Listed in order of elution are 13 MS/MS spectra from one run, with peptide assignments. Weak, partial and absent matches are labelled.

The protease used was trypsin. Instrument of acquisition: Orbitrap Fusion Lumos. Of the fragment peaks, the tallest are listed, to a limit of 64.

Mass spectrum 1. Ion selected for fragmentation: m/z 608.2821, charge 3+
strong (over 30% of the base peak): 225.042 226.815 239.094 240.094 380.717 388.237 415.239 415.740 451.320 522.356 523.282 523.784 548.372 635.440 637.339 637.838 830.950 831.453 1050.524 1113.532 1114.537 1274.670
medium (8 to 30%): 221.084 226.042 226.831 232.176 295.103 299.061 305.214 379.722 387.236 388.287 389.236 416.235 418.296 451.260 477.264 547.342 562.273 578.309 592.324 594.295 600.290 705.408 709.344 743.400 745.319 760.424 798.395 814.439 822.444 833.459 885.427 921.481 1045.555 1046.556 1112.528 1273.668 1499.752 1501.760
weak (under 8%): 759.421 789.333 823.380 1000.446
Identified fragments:
305.21 → cleaved tag
477.26 → b2
562.27 → y4
578.31 → b3
709.34 → y5
798.40 → b5
823.38 → y6
885.43 → b6
1000.45 → b7
Peptide: (tmtpro)-GDTYGSDNFMQQR
Confidence: 85%
Not ruled out: anything else, probability 15%
Intensity explained: 7%

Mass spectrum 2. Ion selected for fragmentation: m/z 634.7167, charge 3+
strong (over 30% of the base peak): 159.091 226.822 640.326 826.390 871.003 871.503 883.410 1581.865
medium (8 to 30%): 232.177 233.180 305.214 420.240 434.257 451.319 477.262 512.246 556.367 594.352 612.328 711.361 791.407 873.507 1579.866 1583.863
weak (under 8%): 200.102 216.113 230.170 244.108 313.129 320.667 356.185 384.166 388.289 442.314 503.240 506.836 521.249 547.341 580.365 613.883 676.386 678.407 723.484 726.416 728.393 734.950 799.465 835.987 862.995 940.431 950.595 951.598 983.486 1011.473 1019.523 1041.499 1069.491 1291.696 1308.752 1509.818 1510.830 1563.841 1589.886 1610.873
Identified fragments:
305.21 → cleaved tag
434.26 → b1
442.31 → y2++
451.32 → y1
506.84 → y3++
547.34 → b2
556.37 → y4++
613.88 → y5++
676.39 → b3
678.41 → y6++
726.42 → b7++
734.95 → y7++
791.41 → b4
1019.52 → b6
Peptide: (tmtpro)-EIQ(deam)DVEK(tmtpro)K(tmtpro)
Confidence: 90%
Intensity explained: 13%

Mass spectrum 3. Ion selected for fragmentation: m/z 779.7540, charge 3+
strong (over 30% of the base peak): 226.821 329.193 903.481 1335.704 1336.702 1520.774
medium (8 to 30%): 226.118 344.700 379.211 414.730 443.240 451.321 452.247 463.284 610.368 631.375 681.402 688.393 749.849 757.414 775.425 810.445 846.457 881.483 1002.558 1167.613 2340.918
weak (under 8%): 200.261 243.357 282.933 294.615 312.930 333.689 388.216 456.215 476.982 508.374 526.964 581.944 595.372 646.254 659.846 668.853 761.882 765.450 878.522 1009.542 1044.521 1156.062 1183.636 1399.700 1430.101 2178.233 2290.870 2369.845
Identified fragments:
226.12 → internal-PAG
329.19 → y3
463.28 → b2
610.37 → y6
631.38 → b4
659.85 → y14-NH3++
681.40 → y7
688.39 → b5
757.41 → b6-H2O
775.43 → b6
810.45 → y8
846.46 → b7
881.48 → y9
903.48 → b8
1002.56 → b9
1009.54 → y10
1167.61 → y12
1335.70 → y14
1336.70 → y14 13C
Peptide: (tmtpro)-SAPAGSAGVPAGTQAEAPALPGR
Confidence: 99%
Intensity explained: 45%; Species: Bdellovibrio bacteriovorus

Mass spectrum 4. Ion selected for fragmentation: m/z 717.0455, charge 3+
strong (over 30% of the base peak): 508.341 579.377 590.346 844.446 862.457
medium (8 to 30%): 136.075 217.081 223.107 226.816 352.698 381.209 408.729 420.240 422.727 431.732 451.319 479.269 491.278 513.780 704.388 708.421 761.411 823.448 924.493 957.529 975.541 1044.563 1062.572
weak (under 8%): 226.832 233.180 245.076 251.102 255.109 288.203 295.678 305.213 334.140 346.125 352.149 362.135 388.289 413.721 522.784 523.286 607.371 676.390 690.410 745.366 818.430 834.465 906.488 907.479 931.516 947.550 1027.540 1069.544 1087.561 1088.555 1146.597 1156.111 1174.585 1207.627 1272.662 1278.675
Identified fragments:
136.08 → imm Y
217.08 → internal-TN(deam)
223.11 → internal-SY-CO
245.08 → internal-N(deam)E
251.10 → internal-SY
305.21 → cleaved tag
334.14 → internal-SYT-H2O
346.13 → internal-TN(deam)E
352.15 → internal-SYT
420.24 → b1
451.32 → y1
491.28 → b2
508.34 → y2
579.38 → y3
590.35 → b3
676.39 → a4
690.41 → y4-H2O
704.39 → b4
708.42 → y4
761.41 → b5
823.45 → y5
834.47 → a6
844.45 → b6-H2O
862.46 → b6
906.49 → y6-H2O
924.49 → y6
947.55 → a7
957.53 → b7-H2O
975.54 → b7
1044.56 → b8-H2O
1062.57 → b8
1069.54 → y7-H2O
1087.56 → y7
1088.56 → y7 13C
1174.59 → y8
1207.63 → b9-H2O
Peptide: (tmtpro)-DAVNGTISYTN(deam)EAGK(tmtpro)
Confidence: 99%
Intensity explained: 76%

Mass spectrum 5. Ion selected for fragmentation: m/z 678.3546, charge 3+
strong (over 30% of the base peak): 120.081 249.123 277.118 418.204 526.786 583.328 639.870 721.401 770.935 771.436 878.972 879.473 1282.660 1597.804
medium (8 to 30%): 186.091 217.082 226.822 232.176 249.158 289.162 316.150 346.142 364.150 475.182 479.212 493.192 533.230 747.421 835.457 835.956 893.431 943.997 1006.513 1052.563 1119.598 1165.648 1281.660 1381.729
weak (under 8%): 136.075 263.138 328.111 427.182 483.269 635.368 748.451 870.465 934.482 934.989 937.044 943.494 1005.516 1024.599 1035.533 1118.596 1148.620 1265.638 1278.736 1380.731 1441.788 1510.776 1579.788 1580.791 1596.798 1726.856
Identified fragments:
120.08 → imm F
136.08 → imm Y
217.08 → internal-ES
249.12 → a2
263.14 → internal-VY
277.12 → b2
289.16 → y3
316.15 → internal-SEV
346.14 → b3-H2O
364.15 → b3
418.20 → y4
475.18 → b4-H2O
479.21 → internal-SEVY
483.27 → y6++
493.19 → b4
526.79 → y7++
533.23 → y5
583.33 → y8++
635.37 → internal-SK(tmtpro)D
639.87 → y9++
721.40 → y10++
748.45 → internal-LSK(tmtpro)D
770.94 → y11++
771.44 → y11++ 13C
835.46 → y12++
835.96 → y12++ 13C
870.47 → y13-NH3++
878.97 → y13++
879.47 → y13++ 13C
934.48 → y14-H2O++
934.99 → y14-NH3++
943.49 → y14++
944.00 → y14++ 13C
1035.53 → y7-NH3
1052.56 → y7
1148.62 → y8-NH3
1165.65 → y8
1278.74 → y9
1441.79 → y10
Peptide: FESEVYILSK(tmtpro)DEGGR
Confidence: 99%
Intensity explained: 78%

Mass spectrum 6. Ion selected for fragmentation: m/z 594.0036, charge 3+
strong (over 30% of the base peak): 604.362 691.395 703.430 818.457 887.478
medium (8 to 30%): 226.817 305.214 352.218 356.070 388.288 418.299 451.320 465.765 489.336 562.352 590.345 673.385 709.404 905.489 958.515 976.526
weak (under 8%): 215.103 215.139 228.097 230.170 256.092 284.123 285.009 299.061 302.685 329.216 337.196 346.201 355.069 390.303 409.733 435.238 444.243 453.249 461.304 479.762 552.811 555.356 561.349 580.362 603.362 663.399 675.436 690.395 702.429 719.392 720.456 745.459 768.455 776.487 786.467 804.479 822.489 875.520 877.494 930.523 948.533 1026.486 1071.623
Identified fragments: -
Peptide: none found

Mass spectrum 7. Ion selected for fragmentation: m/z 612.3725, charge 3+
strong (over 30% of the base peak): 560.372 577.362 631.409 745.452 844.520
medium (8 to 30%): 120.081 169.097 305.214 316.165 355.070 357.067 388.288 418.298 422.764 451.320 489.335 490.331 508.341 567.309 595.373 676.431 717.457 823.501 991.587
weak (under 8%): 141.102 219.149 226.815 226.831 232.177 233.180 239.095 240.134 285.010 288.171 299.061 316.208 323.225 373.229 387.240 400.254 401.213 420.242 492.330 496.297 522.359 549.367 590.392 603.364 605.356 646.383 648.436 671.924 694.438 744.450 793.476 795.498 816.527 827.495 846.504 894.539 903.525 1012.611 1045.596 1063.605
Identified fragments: -
Peptide: unassigned

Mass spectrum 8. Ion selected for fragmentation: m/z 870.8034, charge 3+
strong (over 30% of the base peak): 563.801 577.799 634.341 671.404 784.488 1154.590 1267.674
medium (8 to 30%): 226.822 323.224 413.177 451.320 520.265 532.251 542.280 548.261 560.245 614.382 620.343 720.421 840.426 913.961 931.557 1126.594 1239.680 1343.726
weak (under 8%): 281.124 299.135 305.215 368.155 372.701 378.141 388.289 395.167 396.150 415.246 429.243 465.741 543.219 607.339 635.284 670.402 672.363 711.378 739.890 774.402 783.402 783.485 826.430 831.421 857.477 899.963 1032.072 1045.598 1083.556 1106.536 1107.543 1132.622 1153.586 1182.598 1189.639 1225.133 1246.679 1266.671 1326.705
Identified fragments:
299.14 → internal-PGGS
305.22 → cleaved tag
413.18 → internal-PGGSN
451.32 → y1
542.28 → b7++
560.25 → internal-PGGSNF
577.80 → b8++
614.38 → y2
634.34 → b9++
671.40 → y3
672.36 → y10++
711.38 → b11++
739.89 → b12++
774.40 → b13-H2O++
783.40 → b13++
784.49 → y4
831.42 → b14-H2O++
840.43 → b14++
913.96 → b15++
931.56 → y5
1045.60 → y6
1083.56 → b7
1126.59 → a8
1132.62 → y7
1154.59 → b8
1239.68 → a9
1246.68 → y9
1267.67 → b9
1326.71 → y10-NH3
1343.73 → y10
Peptide: (tmtpro)-Q(-nh3)IWHSSGAIPGGSNFIGYK(tmtpro)
Confidence: 65%
Not ruled out: anything else, probability 35%

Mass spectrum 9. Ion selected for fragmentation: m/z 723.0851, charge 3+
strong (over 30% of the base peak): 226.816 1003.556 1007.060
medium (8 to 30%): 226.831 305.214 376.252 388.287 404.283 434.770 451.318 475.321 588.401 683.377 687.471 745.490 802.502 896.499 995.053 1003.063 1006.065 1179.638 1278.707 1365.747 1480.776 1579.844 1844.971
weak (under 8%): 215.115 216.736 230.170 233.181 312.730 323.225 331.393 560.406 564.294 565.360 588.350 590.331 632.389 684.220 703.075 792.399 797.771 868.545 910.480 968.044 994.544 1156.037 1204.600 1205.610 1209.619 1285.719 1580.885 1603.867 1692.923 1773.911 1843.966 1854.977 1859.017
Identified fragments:
305.21 → cleaved tag
376.25 → b1
434.77 → y4++
475.32 → b2
560.41 → a3
588.40 → b3
590.33 → y7++
683.38 → y9++
687.47 → b4
802.50 → b5
896.50 → y13++
1179.64 → y7
1278.71 → y8
1365.75 → y9
1480.78 → y10
1579.84 → y11
1692.92 → y12
Peptide: (tmtpro)-AVLVDSVVDD(-h2o)K(tmtpro)FNR
Confidence: 45%
Not ruled out: (tmtpro)-AVLVDSVVD(-h2o)DK(tmtpro)FNR, probability 45%
The site of the modification is ambiguous.
Species: Bdellovibrio bacteriovorus

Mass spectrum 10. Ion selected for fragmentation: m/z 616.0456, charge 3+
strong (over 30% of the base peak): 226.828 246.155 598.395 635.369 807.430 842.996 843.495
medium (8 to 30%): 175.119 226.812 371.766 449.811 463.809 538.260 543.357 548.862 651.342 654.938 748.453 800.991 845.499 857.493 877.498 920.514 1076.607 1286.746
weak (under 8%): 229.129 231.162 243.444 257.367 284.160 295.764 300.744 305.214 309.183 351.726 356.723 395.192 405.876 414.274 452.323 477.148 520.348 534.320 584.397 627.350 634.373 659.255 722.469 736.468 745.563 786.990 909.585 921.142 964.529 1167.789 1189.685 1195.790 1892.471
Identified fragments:
175.12 → y1
229.13 → y2-NH3
231.16 → b1++
246.16 → y2
305.21 → cleaved tag
414.27 → b5++
463.81 → b6++
520.35 → b7++
538.26 → y4
543.36 → b2-NH3
548.86 → b8++
598.40 → b9++
635.37 → y12-NH3++
651.34 → y5
654.94 → b10++
736.47 → b11++
800.99 → b12++
807.43 → y7
909.59 → b6-NH3
920.51 → y8
1076.61 → y10
1167.79 → a9
1189.69 → y11
1195.79 → b9
1286.75 → y12
Peptide: (tmtpro)-RVPLGVIGVIYEAR
Confidence: 99%
Intensity explained: 49%

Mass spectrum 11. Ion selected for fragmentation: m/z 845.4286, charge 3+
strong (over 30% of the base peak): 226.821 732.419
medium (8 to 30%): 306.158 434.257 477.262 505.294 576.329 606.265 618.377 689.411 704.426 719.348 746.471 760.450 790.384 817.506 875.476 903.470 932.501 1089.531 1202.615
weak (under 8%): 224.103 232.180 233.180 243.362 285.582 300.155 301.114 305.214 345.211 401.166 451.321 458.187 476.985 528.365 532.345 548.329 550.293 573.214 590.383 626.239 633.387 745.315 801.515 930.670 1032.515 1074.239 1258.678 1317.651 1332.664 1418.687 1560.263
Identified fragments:
300.16 → internal-LAD
301.11 → internal-GQN(deam)
305.21 → cleaved tag
306.16 → y2
401.17 → internal-PSTD
477.26 → b2
548.33 → a3
576.33 → b3
606.27 → y5
689.41 → b4
719.35 → y6
760.45 → b5
790.38 → y7
875.48 → b6
903.47 → y8
932.50 → b7
1032.52 → y9
1089.53 → y10
1202.62 → y11
1317.65 → y12
1332.66 → b11
1418.69 → y13
Peptide: (tmtpro)-GDVLADGPSTDLGELALGQN(deam)MR
Confidence: 85%
Not ruled out: (tmtpro)-GDVLADGPSTDLGELALGQ(deam)NMR, probability 10%
The site of the modification is ambiguous.
Intensity explained: 47%

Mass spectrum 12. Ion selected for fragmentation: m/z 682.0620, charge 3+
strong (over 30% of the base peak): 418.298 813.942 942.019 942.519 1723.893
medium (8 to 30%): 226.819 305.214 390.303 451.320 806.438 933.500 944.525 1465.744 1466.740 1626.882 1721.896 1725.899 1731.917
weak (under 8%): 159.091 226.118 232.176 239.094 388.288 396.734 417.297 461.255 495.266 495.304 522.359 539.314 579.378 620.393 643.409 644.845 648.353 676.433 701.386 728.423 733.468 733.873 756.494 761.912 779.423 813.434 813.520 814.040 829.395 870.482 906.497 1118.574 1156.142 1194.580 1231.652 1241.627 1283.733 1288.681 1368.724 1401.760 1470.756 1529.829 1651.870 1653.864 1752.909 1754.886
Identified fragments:
226.12 → internal-PGA
305.21 → cleaved tag
390.30 → a1
418.30 → b1
451.32 → y1
522.36 → y2
579.38 → y3
643.41 → b3
644.85 → y10++
676.43 → y4
701.39 → y11++
756.49 → b4
813.52 → b5
813.94 → y13++
1118.57 → y8
1231.65 → y9
1288.68 → y10
1401.76 → y11
1529.83 → y12
1626.88 → y13
Peptide: (tmtpro)-LPQLGIEFSGPGAK(tmtpro) plus a sodium ion in place of a proton (+21.982 Da), site not determined
Confidence: 90%

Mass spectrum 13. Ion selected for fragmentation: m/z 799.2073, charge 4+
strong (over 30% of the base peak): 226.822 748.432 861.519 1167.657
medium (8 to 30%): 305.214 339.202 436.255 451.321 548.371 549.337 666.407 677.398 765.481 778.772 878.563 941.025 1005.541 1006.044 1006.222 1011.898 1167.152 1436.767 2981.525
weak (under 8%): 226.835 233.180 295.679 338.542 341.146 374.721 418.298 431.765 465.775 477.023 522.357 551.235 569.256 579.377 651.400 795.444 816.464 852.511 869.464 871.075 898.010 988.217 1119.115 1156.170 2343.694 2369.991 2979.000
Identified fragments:
305.21 → cleaved tag
436.26 → b1
451.32 → y1
522.36 → y2
549.34 → b2
651.40 → y3
677.40 → b3
748.43 → b4
861.52 → b5
941.03 → y12++
1005.54 → y13++
1006.04 → y13++ 13C
1167.15 → y16++
1167.66 → y16++ 13C
Peptide: (tmtpro)-MLQALPLIESGAADK(tmtpro)FNLEAK(tmtpro) plus a sodium ion in place of a proton (+21.982 Da), site not determined
Confidence: 90%
Species: Bdellovibrio bacteriovorus